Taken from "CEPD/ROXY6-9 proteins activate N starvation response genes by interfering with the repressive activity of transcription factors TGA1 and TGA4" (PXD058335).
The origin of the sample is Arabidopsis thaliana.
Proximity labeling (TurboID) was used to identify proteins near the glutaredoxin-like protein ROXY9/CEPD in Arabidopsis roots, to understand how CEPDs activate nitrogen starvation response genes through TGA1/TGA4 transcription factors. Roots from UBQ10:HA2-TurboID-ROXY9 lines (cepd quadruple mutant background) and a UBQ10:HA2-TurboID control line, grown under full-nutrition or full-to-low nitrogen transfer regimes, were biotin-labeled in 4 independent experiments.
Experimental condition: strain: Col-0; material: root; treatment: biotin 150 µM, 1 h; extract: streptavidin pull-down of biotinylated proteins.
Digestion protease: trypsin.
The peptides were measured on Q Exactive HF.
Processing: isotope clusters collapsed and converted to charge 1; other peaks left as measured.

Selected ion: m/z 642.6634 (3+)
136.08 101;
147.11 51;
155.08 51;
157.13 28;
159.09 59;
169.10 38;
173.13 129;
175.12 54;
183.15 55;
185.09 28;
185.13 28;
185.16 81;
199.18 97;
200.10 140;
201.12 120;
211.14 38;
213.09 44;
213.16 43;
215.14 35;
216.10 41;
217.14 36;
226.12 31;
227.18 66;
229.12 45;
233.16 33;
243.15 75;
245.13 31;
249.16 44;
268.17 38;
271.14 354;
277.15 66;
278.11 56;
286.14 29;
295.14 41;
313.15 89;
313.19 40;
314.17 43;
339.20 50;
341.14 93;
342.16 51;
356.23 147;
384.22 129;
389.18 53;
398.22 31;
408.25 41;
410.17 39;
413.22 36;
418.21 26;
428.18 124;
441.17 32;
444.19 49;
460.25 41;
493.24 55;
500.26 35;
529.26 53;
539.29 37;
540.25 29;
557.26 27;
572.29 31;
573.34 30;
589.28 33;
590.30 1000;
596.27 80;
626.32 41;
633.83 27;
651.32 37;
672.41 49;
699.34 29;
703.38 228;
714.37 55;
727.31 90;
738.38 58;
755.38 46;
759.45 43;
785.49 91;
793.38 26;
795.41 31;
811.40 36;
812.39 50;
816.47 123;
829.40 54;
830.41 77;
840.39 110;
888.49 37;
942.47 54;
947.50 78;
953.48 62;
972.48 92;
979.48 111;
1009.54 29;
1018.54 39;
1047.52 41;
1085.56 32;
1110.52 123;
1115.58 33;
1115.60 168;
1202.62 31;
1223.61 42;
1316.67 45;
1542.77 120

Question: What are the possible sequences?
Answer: AGAAIPDQSPAMIIPSQMK
Reliability: 99%
Runners-up: none in contention

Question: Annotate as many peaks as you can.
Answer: 147.11 is y1 | 493.24 is y4 | 590.30 is y5 | 703.38 is y6 | 816.47 is y7 | 947.50 is y8 | 1018.54 is y9 | 1115.60 is y10 | 1202.62 is y11 | 1542.77 is y14 | 200.10 is b3 | 271.14 is b4 | 384.22 is b5 | 811.40 is b9 | 979.48 is b11 | 1110.52 is b12 | 1223.61 is b13 | 389.18 is y3-NH3 | 572.29 is y5-H2O | 793.38 is b9-H2O | 243.15 is a4 | 356.23 is a5 | 157.13 is internal-AI-CO | 169.10 is internal-PA | 183.15 is internal-IP-CO | 185.09 is internal-SP | 185.13 is internal-AI | 199.18 is internal-II-CO | 211.14 is internal-IP | 213.09 is internal-PD | 216.10 is internal-QS | 217.14 is internal-MI-CO | 227.18 is internal-II | 245.13 is internal-MI | 295.14 is internal-QSP-H2O | 313.15 is internal-QSP | 313.19 is internal-GAAI | 341.14 is internal-PDQ | 413.22 is internal-PAMI | 428.18 is internal-PDQS | 444.19 is internal-PSQM | 596.27 is internal-PDQSPA

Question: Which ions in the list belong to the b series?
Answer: b3, b4, b5, b9, b11, b12 and b13.

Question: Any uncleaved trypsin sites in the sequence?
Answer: No missed cleavages.

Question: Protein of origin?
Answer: Actin-related protein 7 (ARP7, Q8L4Y5), residues 15 to 33 (other genes whose proteins hold it: 1).

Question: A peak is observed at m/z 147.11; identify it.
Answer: m/z 147.11 is identified as y1, representing the last residue (K), charge 1+.